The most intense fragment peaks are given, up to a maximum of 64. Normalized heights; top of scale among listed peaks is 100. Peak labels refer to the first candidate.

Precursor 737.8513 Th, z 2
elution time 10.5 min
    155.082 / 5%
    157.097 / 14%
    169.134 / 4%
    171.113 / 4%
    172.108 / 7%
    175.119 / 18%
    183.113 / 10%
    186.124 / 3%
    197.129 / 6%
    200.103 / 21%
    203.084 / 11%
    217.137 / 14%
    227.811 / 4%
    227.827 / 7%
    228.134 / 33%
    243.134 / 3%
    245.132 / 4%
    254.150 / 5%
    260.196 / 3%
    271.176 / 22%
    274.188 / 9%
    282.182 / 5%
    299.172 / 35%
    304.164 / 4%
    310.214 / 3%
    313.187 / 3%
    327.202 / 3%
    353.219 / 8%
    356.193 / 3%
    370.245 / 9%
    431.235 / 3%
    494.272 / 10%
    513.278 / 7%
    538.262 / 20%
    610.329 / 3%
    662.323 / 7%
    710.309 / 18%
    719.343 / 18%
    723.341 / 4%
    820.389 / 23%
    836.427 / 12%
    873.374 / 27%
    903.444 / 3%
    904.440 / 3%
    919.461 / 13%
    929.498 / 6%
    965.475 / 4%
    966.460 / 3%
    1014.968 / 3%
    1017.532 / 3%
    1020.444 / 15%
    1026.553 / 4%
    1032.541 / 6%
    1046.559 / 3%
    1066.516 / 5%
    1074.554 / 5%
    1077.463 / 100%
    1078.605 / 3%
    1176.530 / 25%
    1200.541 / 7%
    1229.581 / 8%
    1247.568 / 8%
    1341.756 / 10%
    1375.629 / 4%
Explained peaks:
y1: 175.119
y2: 304.164
y4: 538.262
y6: 710.309
y7: 873.374
y8: 1020.444
y9: 1077.463
y10: 1176.530
y11: 1247.568
y13: 1375.629
b2: 157.097
b3: 228.134
b4: 299.172
a4: 271.176
internal AV: 171.113
internal GAA: 200.103
Best candidate: VGAAVGFYGDAYER
Match confidence: 0.99
Formula: C67H95N17O21 | Error: -0.5 ppm | Share of listed intensity explained: 55% | Bond coverage: 11 of 13 | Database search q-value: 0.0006 | Residues the ladder does not order: G9-D10, A11-Y12

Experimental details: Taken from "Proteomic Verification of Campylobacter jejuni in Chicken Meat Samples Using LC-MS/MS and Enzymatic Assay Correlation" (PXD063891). Sample conditions: material: bacterial colonies isolated from retail chicken meat; medium: selective agar, microaerobic, 37 °C; extract: whole-cell lysate, in-gel trypsin digest. Peptides were produced with trypsin as the protease. These spectra were measured on Orbitrap Exploris 240.